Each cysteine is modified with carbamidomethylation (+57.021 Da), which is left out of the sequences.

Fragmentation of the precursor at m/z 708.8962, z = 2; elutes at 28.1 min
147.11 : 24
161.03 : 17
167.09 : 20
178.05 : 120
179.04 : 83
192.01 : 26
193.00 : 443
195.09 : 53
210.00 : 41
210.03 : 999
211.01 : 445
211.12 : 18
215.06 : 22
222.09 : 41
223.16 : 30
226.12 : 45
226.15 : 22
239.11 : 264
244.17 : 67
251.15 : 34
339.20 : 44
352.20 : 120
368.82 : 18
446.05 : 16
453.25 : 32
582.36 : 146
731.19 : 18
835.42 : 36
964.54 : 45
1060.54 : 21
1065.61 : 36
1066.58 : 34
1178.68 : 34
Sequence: THITPDAVPQLPK (very high)
PTMs: none
Chemical formula: C64H105N17O19
Intensity explained: 27%
Bond coverage: 7 of 12
Residues whose order the peaks leave open: T1-H2, P5-V8, P9-Q10
Ions assigned:
147.11 y1 +K
244.17 y2 +P
582.36 y5 +PQL
964.54 y9
1065.61 y10 +T
1178.68 y11 +I
239.11 b2 +TH
352.20 b3 +I
453.25 b4 +T
835.42 b8
1060.54 b10 +PQ
226.15 y2-H2O
211.12 a2
339.20 int PQL

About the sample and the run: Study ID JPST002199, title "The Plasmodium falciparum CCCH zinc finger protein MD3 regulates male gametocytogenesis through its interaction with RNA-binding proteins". Sample details: organism: Plasmodium falciparum. Protease for the digest: trypsin. Note that fragmentation was by HCD.